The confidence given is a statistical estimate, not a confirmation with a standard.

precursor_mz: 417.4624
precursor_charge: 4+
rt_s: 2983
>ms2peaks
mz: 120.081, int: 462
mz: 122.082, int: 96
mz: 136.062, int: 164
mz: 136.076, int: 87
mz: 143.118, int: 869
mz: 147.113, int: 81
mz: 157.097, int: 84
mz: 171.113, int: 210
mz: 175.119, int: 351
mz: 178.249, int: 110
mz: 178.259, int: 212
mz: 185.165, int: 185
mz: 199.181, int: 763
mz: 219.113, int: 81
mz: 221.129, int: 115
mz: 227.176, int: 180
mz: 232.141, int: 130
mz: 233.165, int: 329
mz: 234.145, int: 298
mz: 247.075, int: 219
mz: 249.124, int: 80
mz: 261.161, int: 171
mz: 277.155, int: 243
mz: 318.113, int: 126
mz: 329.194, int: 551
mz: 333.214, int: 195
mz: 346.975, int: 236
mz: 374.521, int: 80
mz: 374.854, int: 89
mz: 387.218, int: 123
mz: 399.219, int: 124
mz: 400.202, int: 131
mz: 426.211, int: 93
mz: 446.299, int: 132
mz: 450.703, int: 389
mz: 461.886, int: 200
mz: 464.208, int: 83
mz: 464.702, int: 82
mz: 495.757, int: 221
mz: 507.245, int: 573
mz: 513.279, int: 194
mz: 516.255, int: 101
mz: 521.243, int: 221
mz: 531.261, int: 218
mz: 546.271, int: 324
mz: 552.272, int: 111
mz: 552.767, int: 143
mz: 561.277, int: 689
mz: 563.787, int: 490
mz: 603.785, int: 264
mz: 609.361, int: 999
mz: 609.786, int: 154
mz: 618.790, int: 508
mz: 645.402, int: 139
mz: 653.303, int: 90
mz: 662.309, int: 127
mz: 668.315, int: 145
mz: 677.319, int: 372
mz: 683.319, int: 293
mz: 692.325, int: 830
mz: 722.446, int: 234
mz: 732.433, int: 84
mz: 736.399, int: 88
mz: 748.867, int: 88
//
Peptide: no reliable match

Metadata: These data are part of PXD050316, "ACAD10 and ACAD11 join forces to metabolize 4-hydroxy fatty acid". Species: Homo sapiens. The study examines how ACAD10 and ACAD11 metabolize 4-hydroxy fatty acids and how ACAD10 is internally cleaved during maturation. This dataset contains proteomic analysis of HA-tagged ACAD10 pulled down from HepG2 cells, used to map the internal cleavage site of ACAD10 by searching with trypsin or GluC (semi-specific) digestion settings. HA/SBP-tagged ACAD10 affinity-purified from HepG2 lysate with anti-HA or streptavidin beads; S-Trap digestion with trypsin/LysC; nano-LC reversed-phase C18 gradient; Orbitrap Fusion Lumos DDA with HCD, Orbitrap MS1/MS2; Proteome Discoverer Sequest search. Digestion: trypsin. Which instrument and fragmentation? Orbitrap Fusion Lumos and HCD.